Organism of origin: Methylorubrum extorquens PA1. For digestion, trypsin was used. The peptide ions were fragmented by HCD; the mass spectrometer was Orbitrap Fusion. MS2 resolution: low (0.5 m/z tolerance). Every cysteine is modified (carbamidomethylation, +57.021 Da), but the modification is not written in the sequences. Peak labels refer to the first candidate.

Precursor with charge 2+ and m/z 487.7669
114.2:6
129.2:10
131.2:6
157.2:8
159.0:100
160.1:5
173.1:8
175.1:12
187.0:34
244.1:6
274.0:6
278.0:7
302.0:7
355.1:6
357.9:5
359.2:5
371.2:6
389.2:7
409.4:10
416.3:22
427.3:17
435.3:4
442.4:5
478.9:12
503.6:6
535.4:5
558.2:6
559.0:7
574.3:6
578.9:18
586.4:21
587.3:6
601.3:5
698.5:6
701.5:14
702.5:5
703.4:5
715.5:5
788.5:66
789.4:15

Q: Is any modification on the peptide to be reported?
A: Modifications to report: none.

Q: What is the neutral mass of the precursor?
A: With 1.00728 as the proton mass, (m/z − 1.00728) × 2 = 973.519 Da.

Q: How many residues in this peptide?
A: 10 residues long.

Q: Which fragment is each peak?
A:
175.1  y1+
359.2  y3+
416.3  y4+
244.1  y5++
586.4  y6+
701.5  y7+
788.5  y8+
187.0  b2+
274.0  b3+
389.2  b4+
157.2  y1-H2O+
371.2  b4-H2O+
159.0  a2+
478.9  p-H2O++
587.3  y6+ isotope
702.5  y7+ isotope
789.4  y8+ isotope

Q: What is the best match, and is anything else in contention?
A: SVSDVAGAIR
Assignment confidence: near certain, 99%